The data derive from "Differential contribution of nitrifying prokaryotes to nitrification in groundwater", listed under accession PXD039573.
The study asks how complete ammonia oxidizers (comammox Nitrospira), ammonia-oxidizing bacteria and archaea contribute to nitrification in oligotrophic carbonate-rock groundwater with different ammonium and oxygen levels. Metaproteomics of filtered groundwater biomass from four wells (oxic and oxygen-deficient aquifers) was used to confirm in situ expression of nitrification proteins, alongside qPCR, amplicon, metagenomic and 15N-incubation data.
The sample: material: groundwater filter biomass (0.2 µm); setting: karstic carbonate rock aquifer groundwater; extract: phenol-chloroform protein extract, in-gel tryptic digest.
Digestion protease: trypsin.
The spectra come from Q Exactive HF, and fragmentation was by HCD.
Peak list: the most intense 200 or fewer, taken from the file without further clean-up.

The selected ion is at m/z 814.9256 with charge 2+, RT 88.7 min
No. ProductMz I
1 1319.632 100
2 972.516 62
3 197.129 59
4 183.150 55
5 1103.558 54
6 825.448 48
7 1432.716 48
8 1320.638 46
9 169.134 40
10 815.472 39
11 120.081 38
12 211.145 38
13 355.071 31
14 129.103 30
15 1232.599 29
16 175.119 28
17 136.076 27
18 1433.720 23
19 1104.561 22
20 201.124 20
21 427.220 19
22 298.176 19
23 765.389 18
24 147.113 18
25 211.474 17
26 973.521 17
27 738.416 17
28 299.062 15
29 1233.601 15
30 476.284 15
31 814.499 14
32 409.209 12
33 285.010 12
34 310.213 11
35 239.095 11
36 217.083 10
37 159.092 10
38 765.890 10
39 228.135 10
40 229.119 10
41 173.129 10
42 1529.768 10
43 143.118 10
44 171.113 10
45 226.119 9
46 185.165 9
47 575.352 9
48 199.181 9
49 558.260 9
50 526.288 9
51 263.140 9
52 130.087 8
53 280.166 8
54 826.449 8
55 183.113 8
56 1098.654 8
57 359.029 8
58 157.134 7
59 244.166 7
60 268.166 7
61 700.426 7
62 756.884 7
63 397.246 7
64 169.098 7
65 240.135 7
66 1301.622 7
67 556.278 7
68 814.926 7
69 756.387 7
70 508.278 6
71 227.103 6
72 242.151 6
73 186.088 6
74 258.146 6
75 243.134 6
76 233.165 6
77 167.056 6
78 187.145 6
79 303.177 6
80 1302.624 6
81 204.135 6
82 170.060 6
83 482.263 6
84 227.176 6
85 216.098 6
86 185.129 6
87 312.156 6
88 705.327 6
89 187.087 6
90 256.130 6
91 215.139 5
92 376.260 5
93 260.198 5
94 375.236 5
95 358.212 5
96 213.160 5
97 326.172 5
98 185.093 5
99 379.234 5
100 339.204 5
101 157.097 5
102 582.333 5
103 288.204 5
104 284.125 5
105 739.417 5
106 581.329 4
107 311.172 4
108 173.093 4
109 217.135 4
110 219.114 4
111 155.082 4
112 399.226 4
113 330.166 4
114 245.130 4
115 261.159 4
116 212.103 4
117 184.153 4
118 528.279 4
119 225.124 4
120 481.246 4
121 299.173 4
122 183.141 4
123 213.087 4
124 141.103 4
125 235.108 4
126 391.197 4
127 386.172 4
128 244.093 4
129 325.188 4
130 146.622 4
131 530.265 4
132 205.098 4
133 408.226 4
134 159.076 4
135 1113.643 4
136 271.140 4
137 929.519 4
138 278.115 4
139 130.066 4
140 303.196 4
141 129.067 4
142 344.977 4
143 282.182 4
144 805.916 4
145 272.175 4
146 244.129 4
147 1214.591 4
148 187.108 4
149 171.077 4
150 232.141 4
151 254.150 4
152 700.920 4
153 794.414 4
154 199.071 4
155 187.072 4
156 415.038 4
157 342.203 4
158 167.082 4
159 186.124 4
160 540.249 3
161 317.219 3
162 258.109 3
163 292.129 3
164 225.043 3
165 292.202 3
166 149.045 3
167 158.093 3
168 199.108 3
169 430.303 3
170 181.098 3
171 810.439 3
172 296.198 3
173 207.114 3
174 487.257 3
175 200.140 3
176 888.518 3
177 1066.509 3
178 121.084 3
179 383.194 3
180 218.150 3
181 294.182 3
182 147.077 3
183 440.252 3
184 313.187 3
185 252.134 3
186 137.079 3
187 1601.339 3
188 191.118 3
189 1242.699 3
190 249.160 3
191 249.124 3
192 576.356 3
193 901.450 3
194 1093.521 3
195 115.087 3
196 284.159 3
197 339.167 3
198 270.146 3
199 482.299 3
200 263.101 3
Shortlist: {"VPLSEMFSYVTSLR": 0.99}
Formula: C74H117N17O22S
Theoretical neutral mass: 1627.8280 Da
Backbone bonds with an ion: 13 of 13
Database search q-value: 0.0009
Assignments: [(120.081, "imm(F)"), (121.084, "imm(F)+i"), (136.076, "imm(Y)"), (137.079, "imm(Y)+i"), (158.093, "y1-17"), (169.134, "a2"), (173.129, "int(LS-28)"), (175.119, "y1"), (183.113, "int(LS-18)"), (183.150, "int(PL-28)"), (184.153, "int(PL-28)+i"), (197.129, "b2"), (199.071, "int(SE-18)"), (201.124, "int(LS)"), (207.114, "int(FS-28)"), (211.145, "int(PL)"), (217.083, "int(SE)"), (235.108, "int(FS)"), (263.140, "int(YV)"), (280.166, "int(PLS-18)"), (288.204, "y2"), (292.202, "b3-18"), (298.176, "int(PLS)"), (310.213, "b3"), (312.156, "int(LSE-18)"), (330.166, "int(LSE)"), (358.212, "y3-17"), (375.236, "y3"), (379.234, "b4-18"), (397.246, "b4"), (427.220, "int(PLSE)"), (476.284, "y4"), (508.278, "b5-18"), (526.288, "b5"), (558.260, "int(PLSEM)"), (575.352, "y5"), (576.356, "y5+i"), (705.327, "int(PLSEMF)"), (738.416, "y6"), (739.417, "y6+i"), (756.387, "y13-18(2+)"), (756.884, "y13-18(2+)+i"), (765.389, "y13(2+)"), (765.890, "y13(2+)+i"), (805.916, "parent-18(2+)"), (814.926, "parent(2+)"), (825.448, "y7"), (826.449, "y7+i"), (972.516, "y8"), (973.521, "y8+i"), (1103.558, "y9"), (1104.561, "y9+i"), (1214.591, "y10-18"), (1232.599, "y10"), (1233.601, "y10+i"), (1301.622, "y11-18"), (1302.624, "y11-18+i"), (1319.632, "y11"), (1320.638, "y11+i"), (1432.716, "y12"), (1433.720, "y12+i"), (1529.768, "y13")]